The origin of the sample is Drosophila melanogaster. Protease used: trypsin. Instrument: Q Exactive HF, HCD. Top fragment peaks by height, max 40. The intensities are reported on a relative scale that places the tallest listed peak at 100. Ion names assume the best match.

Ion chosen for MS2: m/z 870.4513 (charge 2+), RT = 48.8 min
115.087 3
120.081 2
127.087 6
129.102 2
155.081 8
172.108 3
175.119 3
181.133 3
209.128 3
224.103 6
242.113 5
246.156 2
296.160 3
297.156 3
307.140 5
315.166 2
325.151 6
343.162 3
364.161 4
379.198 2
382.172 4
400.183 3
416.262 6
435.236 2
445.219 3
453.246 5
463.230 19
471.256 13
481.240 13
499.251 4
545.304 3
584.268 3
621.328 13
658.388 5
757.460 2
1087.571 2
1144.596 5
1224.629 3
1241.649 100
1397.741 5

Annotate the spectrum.
y1 +R	175.119
y2 +A	246.156
y4 +AV	416.262
y5 +E	545.304
y6 +I	658.388
y7 +V	757.460
y10 +SEN	1087.571
y11 +G	1144.596
y12 +P	1241.649
y12++	621.328
y14 +GV	1397.741
b2 +GP	155.081
b3 +S	242.113
b4 +T	343.162
b5 +G	400.183
b6 +V	499.251
y12-NH3	1224.629
b3-H2O	224.103
b4-H2O	325.151
b5-H2O	382.172
b6-H2O	481.240
a2	127.087
a4	315.166
a6	471.256
int PGSENV	584.268

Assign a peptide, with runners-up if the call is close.
#1 GPSTGVPGSENVIEAVAR, confident, 99%

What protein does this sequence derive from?
Vitellogenin-3 (Yp3, P06607), residues 321 to 338 (other genes whose proteins hold it: 1).